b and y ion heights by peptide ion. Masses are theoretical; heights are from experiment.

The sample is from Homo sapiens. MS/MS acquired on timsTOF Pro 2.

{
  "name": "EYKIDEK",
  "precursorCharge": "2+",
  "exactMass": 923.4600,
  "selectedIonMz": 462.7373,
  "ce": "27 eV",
  "ions": [[276.155,64.6,"y2"],[391.182,32.3,"y3"],[504.266,65.6,"y4"],[534.292,11.1,"b4"],[632.361,42.3,"y5"],[649.319,100.0,"b5"],[778.362,23.8,"b6"],[795.425,45.5,"y6"]]
}

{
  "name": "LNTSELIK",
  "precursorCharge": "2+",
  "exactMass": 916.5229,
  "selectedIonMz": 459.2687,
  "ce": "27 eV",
  "ions": [[260.197,63.7,"y2"],[329.182,25.2,"b3"],[373.281,13.0,"y3"],[502.324,22.5,"y4"],[545.257,18.3,"b5"],[589.356,56.5,"y5"],[658.341,18.7,"b6"],[690.403,45.8,"y6"],[771.425,16.4,"b7"],[804.446,100.0,"y7"]]
}

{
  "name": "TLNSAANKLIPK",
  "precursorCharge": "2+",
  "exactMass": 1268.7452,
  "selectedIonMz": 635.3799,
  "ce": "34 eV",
  "ions": [[244.166,100.0,"y2"],[329.182,31.2,"b3"],[357.250,37.0,"y3"],[416.214,24.9,"b4"],[470.334,14.8,"y4"],[558.288,23.8,"b6"],[598.429,16.9,"y5"],[672.331,25.4,"b7"],[712.472,36.5,"y6"],[783.509,34.9,"y7"],[800.426,54.5,"b8"],[854.546,7.4,"y8"],[913.510,82.5,"b9"],[941.578,13.8,"y9"],[1026.594,66.7,"b10"],[1055.621,29.1,"y10"]]
}

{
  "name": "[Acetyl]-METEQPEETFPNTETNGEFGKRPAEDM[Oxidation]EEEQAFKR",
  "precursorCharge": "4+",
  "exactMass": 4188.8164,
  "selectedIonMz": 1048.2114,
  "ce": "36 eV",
  "ions": [[303.101,78.0,"b2"],[404.149,86.6,"b3"],[533.191,100.0,"b4"],[661.250,84.1,"b5"],[758.303,31.7,"b6"],[778.421,57.3,"y6"],[1016.388,62.2,"b8"],[1117.435,57.3,"b9"],[1135.529,85.4,"y19²⁺"]]
}